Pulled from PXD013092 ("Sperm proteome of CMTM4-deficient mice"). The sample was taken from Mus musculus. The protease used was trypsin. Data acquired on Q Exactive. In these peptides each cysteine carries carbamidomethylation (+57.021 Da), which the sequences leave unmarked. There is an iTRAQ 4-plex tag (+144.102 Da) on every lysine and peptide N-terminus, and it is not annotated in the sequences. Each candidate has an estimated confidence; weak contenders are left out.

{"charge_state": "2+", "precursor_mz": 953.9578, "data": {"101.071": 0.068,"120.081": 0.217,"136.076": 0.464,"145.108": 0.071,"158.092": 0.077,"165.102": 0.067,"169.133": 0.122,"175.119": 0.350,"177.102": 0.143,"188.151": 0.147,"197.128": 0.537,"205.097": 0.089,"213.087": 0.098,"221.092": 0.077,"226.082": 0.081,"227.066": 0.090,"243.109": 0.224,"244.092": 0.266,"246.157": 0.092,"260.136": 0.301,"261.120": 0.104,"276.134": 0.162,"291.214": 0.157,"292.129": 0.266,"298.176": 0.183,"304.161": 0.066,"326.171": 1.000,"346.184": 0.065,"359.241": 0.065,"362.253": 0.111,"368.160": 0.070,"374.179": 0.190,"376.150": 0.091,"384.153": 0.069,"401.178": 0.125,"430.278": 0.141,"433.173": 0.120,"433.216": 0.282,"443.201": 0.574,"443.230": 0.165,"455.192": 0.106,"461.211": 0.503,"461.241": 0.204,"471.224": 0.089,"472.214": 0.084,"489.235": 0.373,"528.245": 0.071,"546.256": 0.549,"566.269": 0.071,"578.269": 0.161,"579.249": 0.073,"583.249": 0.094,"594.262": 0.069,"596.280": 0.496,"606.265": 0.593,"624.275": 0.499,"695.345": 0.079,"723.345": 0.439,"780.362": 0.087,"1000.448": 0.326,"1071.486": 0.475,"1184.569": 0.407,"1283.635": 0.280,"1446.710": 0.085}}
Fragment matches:
mz,ion
175.119,y1+
304.161,y2+
780.362,y6+
472.214,y7++
1000.448,y8+
1071.486,y9+
1184.569,y10+
1283.635,y11+
1446.710,y12+
260.136,b1+
374.179,b2+
461.211,b3+
624.275,b4+
723.345,b5+
158.092,y1-NH3+
401.178,y3-NH3+
443.201,b3-H2O+
606.265,b4-H2O+
346.184,a2+
433.216,a3+
596.280,a4+
695.345,a5+
221.092,internal GY
226.082,internal NE-H2O
244.092,internal NE
292.129,internal YQ
384.153,internal GYY
455.192,internal YYQ
101.071,imm Q
136.076,imm Y
145.108,cleaved tag
Interpretation: DNSYVIAGYYQANER (99%)
PTMs: only the fixed ones
Elemental formula: C81[13C]3H123N22[15N]O28
Error: +1.7 ppm
Explained intensity: 57%
Bond coverage: 11 of 14
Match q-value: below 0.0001
Observed mass: 1905.901 Da